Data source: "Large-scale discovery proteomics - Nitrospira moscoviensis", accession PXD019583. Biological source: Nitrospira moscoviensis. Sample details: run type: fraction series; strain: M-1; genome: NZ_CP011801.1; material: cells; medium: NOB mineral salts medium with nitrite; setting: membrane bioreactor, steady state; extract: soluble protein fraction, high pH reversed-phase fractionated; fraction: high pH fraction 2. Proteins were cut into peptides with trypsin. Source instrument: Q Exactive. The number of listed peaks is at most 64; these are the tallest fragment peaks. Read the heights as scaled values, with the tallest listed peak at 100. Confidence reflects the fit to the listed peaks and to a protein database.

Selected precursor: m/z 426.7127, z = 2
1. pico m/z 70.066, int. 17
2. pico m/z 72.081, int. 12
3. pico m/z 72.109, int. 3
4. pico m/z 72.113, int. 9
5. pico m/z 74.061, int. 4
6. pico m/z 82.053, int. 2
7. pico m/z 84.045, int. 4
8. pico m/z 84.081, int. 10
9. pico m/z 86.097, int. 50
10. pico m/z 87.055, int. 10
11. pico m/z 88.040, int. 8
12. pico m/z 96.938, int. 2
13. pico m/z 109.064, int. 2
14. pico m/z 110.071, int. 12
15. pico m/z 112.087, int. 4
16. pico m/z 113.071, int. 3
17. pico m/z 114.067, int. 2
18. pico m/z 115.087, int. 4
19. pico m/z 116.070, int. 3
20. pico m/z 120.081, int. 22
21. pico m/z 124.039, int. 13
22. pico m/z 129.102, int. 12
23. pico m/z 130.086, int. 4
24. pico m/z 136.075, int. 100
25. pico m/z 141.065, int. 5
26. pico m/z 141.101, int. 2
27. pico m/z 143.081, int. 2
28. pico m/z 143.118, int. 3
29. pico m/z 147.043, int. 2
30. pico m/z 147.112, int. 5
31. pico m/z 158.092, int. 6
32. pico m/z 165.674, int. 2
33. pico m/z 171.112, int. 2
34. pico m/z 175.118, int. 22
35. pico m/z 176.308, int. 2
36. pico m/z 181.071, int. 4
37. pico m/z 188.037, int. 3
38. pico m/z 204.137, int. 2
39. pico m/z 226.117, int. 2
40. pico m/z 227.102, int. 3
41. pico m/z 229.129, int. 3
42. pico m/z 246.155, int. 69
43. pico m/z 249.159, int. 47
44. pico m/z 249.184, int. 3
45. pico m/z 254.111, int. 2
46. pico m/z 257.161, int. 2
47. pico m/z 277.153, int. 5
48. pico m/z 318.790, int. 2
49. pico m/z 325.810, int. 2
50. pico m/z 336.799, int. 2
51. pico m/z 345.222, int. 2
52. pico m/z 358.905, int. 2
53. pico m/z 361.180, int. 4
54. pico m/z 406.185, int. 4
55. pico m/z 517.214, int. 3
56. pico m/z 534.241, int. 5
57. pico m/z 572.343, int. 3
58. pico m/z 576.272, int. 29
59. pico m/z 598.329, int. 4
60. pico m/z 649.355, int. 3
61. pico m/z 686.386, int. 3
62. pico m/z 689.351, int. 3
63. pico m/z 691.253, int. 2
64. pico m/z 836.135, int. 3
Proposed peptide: YLGGTN(+0.98)AR (98%)
PTMs: deamidation on N6; Chemical formula: C36H57N11O13; Monoisotopic mass: 851.4137 Da; Precursor mass error: -3.4 ppm; Intensity explained: 60%; Backbone bonds with an ion: 5 of 7; Neutral mass: 851.411 Da; Stretches of unproven order: G3-T5
Matched peaks: 74.061: imm. T, 86.097: imm. L/I, 112.087: imm. R-NH3, 136.075: imm. Y, 143.118: internal-LG-CO, 158.092: y1-NH3, 171.112: internal-LG, 175.118: y1, 229.129: y2-NH3, 246.155: y2, 249.159: a2, 277.153: b2, 361.180: y3, 576.272: y6, 689.351: y7